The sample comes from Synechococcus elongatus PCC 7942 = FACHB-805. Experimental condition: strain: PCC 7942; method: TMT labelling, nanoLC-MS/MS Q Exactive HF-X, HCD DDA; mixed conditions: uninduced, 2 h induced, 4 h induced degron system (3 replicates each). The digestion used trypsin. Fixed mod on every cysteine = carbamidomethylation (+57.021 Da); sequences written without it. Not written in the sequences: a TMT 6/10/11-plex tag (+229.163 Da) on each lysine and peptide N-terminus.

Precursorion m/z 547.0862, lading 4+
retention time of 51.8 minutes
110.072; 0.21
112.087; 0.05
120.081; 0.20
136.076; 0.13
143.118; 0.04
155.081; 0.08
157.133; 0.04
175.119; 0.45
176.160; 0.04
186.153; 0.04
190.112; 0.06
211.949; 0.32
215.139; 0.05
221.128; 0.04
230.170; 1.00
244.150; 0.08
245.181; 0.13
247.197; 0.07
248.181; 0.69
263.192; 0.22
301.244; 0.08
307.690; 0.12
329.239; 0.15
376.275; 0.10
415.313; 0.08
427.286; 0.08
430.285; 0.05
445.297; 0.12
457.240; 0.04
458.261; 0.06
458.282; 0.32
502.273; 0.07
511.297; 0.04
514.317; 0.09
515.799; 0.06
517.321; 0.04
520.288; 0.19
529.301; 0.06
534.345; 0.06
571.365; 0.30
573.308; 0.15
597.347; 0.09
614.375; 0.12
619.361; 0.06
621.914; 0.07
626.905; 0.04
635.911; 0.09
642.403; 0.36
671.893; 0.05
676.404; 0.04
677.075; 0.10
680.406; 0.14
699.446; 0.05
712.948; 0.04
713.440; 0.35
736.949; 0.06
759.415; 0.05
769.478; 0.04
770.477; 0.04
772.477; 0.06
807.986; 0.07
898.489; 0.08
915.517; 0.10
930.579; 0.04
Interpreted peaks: [(230.17, "tag ion"), (175.12, "y1+"), (642.40, "b4+"), (713.44, "b5+"), (458.28, "b2+"), (571.37, "b3+"), (120.08, "Imm-F"), (329.24, "b1+"), (680.41, "y10++"), (614.38, "y5+"), (307.69, "y5++"), (445.30, "int. SK"), (915.52, "y8+"), (597.35, "y5-NH3+"), (635.91, "b8++"), (898.49, "y8-NH3+"), (155.08, "int. PG"), (427.29, "int. SK-H2O"), (301.24, "a1+"), (807.99, "y13++"), (458.26, "y8++"), (736.95, "y11++"), (671.89, "y10-NH3++"), (430.29, "y3+"), (112.09, "Imm-R-NH3"), (712.95, "b10++"), (626.91, "b8-H2O++"), (517.32, "y4+")]
Candidates, best first:
* VEIAAISKPGFPSVRR [near certain, 99%]
Chemical formula: C94[13C]8H171N25[15N]2O25
Precursor error: +0.4 ppm
Matched intensity: 56%
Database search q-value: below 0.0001
Measured neutral mass: 2184.316 Da
Order taken from the database: S7-K8, P9-G10, V14-R15